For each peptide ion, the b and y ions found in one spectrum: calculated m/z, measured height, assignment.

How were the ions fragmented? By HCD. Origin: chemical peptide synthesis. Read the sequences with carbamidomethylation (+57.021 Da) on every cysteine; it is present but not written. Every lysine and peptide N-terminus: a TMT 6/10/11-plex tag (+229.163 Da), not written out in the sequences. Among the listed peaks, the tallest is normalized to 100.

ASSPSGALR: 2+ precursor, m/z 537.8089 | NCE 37
- 175.119	75 = y1
- 288.203	4 = y2
- 301.207	21 = b1
- 388.239	17 = b2
- 416.262	3 = y4
- 475.271	33 = b3
- 503.294	3 = y5
- 600.346	22 = y6
- 659.356	12 = b5
- 687.378	13 = y7
- 716.378	61 = b6
- 774.410	41 = y8
- 787.415	100 = b7
- 900.499	39 = b8

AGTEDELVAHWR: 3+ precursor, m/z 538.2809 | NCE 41
- 175.119	25 = y1
- 249.632	17 = y3++
- 285.151	7 = y4++
- 301.207	10 = b1
- 334.685	2 = y5++
- 358.229	11 = b2
- 361.198	26 = y2
- 459.276	23 = b3
- 498.257	24 = y3
- 569.294	63 = y4
- 588.319	27 = b4
- 668.363	43 = y5
- 703.346	100 = b5
- 781.447	12 = y6
- 832.389	69 = b6
- 910.489	3 = y7
- 945.473	12 = b7
- 1025.516	2 = y8
- 1044.541	1 = b8

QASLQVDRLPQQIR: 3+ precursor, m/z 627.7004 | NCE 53
- 175.119	82 = y1
- 288.203	12 = y2
- 321.190	6 = y5++
- 358.229	100 = b1
- 416.262	8 = y3
- 429.266	79 = b2
- 455.783	3 = y7++
- 516.298	100 = b3
- 544.320	9 = y4
- 564.322	14 = b8++
- 629.382	24 = b4
- 641.373	33 = y5
- 754.457	9 = y6
- 757.441	16 = b5
- 856.509	2 = b6
- 971.536	5 = b7

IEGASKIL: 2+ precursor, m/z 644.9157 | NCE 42
- 132.102	4 = y1
- 245.186	5 = y2
- 343.254	99 = b1
- 472.297	100 = b2
- 522.826	77 = b6++
- 529.318	44 = b3
- 579.368	30 = b7++
- 600.355	56 = b4
- 602.444	24 = y3
- 687.387	46 = b5
- 689.476	39 = y4
- 760.513	17 = y5
- 817.534	55 = y6
- 946.577	72 = y7

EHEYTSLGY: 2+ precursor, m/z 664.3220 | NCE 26
- 182.081	8 = y1
- 239.103	12 = y2
- 352.187	4 = y3
- 394.692	1 = b4++
- 439.219	3 = y4
- 445.216	42 = b5++
- 488.732	100 = b6++
- 545.274	14 = b7++
- 573.785	47 = b8++
- 625.314	2 = b3
- 788.378	2 = b4
- 889.425	23 = b5
- 976.457	20 = b6
- 1089.541	3 = b7
- 1146.563	5 = b8

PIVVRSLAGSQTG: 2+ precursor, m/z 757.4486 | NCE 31
- 177.087	19 = y2
- 305.146	9 = y3
- 440.307	29 = b2
- 533.353	15 = b8++
- 539.375	28 = b3
- 605.379	14 = b10++
- 638.444	21 = b4
- 669.409	100 = b11++
- 719.933	75 = b12++
- 876.453	16 = y9
- 975.522	20 = y10
- 1065.698	13 = b8
- 1074.590	28 = y11
- 1122.720	9 = b9
- 1187.674	13 = y12